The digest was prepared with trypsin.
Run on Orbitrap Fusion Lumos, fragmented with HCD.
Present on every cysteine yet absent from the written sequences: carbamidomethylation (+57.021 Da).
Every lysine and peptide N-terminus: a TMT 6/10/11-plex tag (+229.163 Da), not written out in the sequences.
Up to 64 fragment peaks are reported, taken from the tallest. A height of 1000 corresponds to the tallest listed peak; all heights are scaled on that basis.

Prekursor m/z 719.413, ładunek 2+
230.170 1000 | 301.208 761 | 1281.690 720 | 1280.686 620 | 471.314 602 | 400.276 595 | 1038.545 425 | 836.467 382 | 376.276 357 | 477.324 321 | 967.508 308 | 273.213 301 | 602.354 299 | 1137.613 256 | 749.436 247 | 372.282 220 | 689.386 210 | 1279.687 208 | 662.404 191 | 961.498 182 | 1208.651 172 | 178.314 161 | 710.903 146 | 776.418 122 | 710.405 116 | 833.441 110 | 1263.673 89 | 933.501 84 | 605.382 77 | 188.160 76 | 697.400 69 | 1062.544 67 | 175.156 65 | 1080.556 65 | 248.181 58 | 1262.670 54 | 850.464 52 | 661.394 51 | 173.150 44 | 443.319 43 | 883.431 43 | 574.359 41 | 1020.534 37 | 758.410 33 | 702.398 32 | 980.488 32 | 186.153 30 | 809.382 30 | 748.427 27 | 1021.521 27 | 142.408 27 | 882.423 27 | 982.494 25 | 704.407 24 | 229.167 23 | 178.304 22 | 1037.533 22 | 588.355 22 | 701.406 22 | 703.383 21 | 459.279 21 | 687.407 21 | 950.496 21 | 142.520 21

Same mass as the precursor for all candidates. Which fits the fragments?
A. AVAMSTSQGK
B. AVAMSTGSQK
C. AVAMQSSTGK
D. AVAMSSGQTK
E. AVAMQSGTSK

D

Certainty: confident
Fragment assignments: 230.170 [cleaved tag]; 273.213 [a1]; 301.208 [b1]; 372.282 [a2]; 376.276 [y1]; 400.276 [b2]; 443.319 [a3]; 471.314 [b3]; 477.324 [y2]; 574.359 [a4]; 588.355 [y3-17]; 602.354 [b4]; 605.382 [y3]; 661.394 [a5]; 662.404 [y4]; 689.386 [b5]; 710.405 [precursor-18^2]; 710.903 [precursor-17^2]; 748.427 [a6]; 749.436 [y5]; 758.410 [b6-18]; 776.418 [b6]; 833.441 [b7]; 836.467 [y6]; 933.501 [a8]; 961.498 [b8]; 967.508 [y7]; 1020.534 [y8-18]; 1021.521 [y8-17]; 1038.545 [y8]; 1062.544 [b9]; 1137.613 [y9]